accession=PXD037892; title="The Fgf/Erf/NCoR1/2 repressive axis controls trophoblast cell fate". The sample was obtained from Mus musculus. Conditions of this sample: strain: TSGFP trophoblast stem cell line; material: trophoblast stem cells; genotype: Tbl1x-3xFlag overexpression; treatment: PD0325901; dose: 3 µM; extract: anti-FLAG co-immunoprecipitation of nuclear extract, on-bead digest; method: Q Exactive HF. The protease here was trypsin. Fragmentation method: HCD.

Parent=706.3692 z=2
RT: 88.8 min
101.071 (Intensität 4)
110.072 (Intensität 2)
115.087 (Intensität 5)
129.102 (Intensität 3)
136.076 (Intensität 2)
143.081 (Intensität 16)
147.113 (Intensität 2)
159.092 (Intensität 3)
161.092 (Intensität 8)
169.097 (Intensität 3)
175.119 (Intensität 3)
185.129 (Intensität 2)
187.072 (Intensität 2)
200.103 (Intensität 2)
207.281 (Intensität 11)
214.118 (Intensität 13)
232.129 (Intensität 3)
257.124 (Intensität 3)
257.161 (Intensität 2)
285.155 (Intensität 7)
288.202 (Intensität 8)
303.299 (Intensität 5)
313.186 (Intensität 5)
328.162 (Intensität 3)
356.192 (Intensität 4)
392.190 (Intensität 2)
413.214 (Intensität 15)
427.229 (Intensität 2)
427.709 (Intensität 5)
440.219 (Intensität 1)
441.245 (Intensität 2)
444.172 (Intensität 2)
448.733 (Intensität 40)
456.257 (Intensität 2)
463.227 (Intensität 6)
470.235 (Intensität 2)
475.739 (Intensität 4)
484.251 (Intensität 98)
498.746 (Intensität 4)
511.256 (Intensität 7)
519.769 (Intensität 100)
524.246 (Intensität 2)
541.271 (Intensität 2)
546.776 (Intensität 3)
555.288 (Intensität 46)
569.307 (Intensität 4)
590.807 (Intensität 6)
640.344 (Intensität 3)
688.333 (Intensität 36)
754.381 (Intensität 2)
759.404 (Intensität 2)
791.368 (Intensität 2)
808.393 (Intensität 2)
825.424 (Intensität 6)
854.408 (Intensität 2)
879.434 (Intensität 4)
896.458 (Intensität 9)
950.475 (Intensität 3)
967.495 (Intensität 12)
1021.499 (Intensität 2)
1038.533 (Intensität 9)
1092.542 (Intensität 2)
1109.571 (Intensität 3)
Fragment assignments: y2-18 (143.081), y3-18 (214.118), b10 (967.495), b9 (896.458), b11 (1038.533), y2 (161.092), y4-18 (285.155), b8 (825.424), b3 (313.186), b5 (569.307), b9-17 (879.434), imm(Q) (101.071), b12 (1109.571), y3 (232.129), b10-17 (950.475), b6 (640.344), b4 (441.245), b7 (754.381), b11-17 (1021.499), b2 (185.129), b8-17 (808.393), b12-17 (1092.542)
Call: LAQQQANAAAAAAAAA
P(correct): 0.90
Runners-up: -
Precursor mass error: +1.6 ppm | Explained intensity: 21% | Bonds covered: 13 of 15 | Protein's organism: Mus musculus | Specificity: one end was not made by the enzyme | Stretches of unproven order: L1-A2